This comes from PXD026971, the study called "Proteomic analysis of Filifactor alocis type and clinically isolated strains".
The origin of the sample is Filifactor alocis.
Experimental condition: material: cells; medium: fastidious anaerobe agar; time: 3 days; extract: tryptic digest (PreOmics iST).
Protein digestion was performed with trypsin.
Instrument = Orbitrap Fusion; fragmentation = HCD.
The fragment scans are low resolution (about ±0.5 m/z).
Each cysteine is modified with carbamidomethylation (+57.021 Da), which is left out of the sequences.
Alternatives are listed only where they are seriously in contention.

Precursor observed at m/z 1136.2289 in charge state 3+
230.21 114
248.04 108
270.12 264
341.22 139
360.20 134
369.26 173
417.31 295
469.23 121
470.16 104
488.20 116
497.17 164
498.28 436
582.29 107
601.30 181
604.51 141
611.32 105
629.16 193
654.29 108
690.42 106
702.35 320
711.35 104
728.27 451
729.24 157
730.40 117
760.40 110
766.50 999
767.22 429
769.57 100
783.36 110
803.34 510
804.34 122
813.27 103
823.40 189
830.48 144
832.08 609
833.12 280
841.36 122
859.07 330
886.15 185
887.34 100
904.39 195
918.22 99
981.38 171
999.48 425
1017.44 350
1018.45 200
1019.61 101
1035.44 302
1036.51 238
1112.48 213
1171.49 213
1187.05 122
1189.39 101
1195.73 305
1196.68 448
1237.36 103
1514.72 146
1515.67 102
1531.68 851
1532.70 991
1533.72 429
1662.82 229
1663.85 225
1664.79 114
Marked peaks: y2 = 248.04, y6 = 702.35, y14^2+ = 766.50, b8 or y7 = 803.34, b16^2+ = 823.40, y15^2+ = 832.08, b9 = 904.39, b10-H2O = 999.48, b10 = 1017.44, y9 = 1035.44, y9 M+1 = 1036.51, y22^2+ = 1195.73, b24^2+ = 1237.36, y14 = 1531.68, y14 M+1 = 1532.70, y15 = 1662.82, y15 M+1 = 1663.85
Candidate: TTDVTGDITLPDGVEMVMPGDNITMTVELITK - 0.90
Molecular formula: C145H244N34O53S3
Protein match: Elongation factor Tu (tuf, E8RK92)
Taxon: Filifactor alocis
Precursor neutral mass: 3405.665 Da
Residues whose order the peaks leave open: T1-T9, P11-M16, P19-I23, M25-T26, V27-I30, T31-K32